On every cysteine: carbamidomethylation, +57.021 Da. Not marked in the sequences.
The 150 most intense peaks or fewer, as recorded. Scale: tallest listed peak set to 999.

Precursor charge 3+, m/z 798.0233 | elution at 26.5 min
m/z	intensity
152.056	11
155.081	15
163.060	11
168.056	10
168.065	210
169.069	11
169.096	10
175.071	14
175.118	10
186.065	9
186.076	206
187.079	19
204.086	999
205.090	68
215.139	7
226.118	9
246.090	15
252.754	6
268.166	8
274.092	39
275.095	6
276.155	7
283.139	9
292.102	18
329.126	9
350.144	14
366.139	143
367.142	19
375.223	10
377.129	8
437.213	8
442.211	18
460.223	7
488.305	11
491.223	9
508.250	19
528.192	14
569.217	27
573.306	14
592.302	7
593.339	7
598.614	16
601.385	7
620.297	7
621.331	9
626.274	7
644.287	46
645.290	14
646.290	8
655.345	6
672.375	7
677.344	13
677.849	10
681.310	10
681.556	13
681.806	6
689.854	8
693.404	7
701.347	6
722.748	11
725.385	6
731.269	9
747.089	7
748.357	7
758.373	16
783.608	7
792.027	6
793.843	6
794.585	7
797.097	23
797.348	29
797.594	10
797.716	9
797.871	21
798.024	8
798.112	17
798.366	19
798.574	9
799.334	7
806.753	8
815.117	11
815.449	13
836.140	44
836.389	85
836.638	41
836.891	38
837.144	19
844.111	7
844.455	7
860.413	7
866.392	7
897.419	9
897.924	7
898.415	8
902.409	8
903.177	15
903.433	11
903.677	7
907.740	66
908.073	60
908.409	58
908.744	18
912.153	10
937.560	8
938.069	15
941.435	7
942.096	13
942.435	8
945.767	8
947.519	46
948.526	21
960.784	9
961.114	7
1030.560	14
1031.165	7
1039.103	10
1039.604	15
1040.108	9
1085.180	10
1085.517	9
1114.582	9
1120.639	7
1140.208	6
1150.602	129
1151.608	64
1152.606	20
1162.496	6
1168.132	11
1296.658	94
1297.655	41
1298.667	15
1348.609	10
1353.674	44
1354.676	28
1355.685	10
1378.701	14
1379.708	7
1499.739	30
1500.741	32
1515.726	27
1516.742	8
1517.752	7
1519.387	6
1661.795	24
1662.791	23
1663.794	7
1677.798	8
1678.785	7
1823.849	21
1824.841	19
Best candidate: NMTLLVEK plus an N-glycan near 1445 Da; its composition is open
Conf.: highly likely
Labelled peaks:
168.065: oxonium HexNAc-2H2O
169.069: oxonium HexNAc-2H2O iso1
186.076: oxonium HexNAc-H2O
187.079: oxonium HexNAc-H2O iso1
204.086: oxonium HexNAc
205.090: oxonium HexNAc iso1
215.139: TL internal
246.090: b2
366.139: oxonium HexHexNAc
367.142: oxonium HexHexNAc iso1
375.223: y3
442.211: b4-H2O
488.305: y4
528.192: oxonium Hex2HexNAc
573.306: b5
677.344: Y2^2+
677.849: Y2^2+ iso1
758.373: Y3^2+
798.024: prec^3+
798.366: prec^3+ iso1
947.519: Y0
948.526: Y0 iso1
1150.602: Y1
1151.608: Y1 iso1
1152.606: Y1 iso2
1296.658: Y1+Fuc
1297.655: Y1+Fuc iso1
1298.667: Y1+Fuc iso2
1353.674: Y2
1354.676: Y2 iso1
1355.685: Y2 iso2
1499.739: Y2+Fuc
1500.741: Y2+Fuc iso1
1515.726: Y3
1516.742: Y3 iso1
1517.752: Y3 iso2

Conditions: Proteins were digested with trypsin. Method used for fragmentation: HCD.